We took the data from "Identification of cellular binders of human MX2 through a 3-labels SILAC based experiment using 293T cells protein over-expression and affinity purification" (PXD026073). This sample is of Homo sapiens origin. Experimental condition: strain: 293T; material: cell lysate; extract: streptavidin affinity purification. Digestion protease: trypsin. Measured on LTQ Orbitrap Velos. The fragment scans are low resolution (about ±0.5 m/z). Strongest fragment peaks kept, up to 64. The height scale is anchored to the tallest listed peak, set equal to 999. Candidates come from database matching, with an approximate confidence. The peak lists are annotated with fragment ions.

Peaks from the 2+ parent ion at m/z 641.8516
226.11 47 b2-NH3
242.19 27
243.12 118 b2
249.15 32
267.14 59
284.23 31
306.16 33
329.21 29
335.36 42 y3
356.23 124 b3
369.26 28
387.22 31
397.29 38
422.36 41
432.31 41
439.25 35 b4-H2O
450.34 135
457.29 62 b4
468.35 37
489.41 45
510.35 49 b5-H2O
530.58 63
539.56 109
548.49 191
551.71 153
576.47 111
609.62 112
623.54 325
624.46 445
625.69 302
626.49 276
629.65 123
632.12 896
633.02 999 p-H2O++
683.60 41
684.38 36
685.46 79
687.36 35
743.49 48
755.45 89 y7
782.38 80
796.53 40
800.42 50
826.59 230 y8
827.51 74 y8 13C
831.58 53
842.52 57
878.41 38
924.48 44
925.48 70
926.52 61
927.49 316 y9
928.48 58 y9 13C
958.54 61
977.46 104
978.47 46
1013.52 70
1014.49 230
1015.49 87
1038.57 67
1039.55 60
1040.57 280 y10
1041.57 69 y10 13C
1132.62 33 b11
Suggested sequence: NQLTAM[Oxidation]SSVLAK[Label:2H(4)]
Match probability: 99%
Elemental formula: C53H91[2H]4N15O19S
Mass error: -1.1 ppm
Intensity explained: 34%
Bond coverage: 6 of 11
Species: Homo sapiens
Observed mass: 1281.689 Da
Order not shown by the fragments: N1-Q2, M6-V9, L10-A11